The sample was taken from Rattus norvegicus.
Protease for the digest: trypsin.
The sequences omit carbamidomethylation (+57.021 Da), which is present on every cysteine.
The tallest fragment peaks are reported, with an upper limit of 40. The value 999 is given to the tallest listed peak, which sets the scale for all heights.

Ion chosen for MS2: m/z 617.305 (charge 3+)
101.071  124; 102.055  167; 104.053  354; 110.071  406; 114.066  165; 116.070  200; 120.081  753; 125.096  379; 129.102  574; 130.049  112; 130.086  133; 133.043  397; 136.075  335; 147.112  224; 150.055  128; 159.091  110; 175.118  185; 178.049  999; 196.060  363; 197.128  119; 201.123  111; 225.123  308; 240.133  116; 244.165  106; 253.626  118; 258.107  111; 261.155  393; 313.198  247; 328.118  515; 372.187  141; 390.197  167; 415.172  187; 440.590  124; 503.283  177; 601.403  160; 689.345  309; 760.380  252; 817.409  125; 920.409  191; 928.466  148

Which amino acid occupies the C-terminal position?
Lysine, K.

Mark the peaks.
y1-H2O 129.102, imm. C(cam) 133.043, y3 261.155, imm. M 104.053, y7 689.345, y8 760.380, y1 147.112, y9 920.409, y5 503.283, a1 102.055, y4 390.197, y4-H2O 372.187, y1-NH3 130.086, b7 817.409, b2-H2O 240.133, internal AGE 258.107

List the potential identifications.
EKVTDLMLCAGELEGGK [confident, 99%]

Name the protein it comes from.
Glandular kallikrein-3, submandibular (Klk3, P15950), residues 117 to 133 (other genes whose proteins hold it: 4).

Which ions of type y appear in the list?
y1, y3, y4, y5, y7, y8 and y9.